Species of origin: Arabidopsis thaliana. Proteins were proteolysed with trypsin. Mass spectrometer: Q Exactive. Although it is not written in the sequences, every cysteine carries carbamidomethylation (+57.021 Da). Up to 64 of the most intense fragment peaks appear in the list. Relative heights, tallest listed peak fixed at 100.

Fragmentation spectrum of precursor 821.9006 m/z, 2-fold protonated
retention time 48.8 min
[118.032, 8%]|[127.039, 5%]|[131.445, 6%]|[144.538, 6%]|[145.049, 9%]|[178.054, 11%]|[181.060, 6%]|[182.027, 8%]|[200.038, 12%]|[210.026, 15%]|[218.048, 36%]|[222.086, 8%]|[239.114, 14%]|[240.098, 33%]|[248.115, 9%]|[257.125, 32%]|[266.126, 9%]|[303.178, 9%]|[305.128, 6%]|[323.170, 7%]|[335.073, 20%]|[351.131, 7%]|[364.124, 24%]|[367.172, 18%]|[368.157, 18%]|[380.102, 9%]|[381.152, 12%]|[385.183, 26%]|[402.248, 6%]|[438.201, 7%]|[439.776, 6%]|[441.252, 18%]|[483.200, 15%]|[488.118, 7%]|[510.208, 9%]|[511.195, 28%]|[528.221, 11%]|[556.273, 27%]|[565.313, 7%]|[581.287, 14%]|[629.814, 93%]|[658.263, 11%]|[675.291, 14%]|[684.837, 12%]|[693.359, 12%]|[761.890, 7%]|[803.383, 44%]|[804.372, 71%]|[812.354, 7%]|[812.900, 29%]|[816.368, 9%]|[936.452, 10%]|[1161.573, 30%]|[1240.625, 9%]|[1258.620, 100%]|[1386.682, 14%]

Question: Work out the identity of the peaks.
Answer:
* 303.178 = y2 +QR
* 402.248 = y3 +V
* 565.313 = y4 +Y
* 693.359 = y5 +Q
* 936.452 = y7 +DQ
* 1161.573 = y9 +PQ
* 581.287 = y9++
* 1258.620 = y10 +P
* 629.814 = y10++
* 1386.682 = y11 +Q
* 257.125 = b2 +QQ
* 385.183 = b3 +Q
* 1240.625 = y10-H2O
* 684.837 = y11-H2O++
* 239.114 = b2-H2O
* 240.098 = b2-NH3
* 367.172 = b3-H2O
* 368.157 = b3-NH3
* 804.372 = b7-H2O
* 812.900 = parent-H2O++
* 323.170 = QPP internal
* 438.201 = PPQD internal

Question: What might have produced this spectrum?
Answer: QQQPPQDQQYVQR
Probability correct: 99%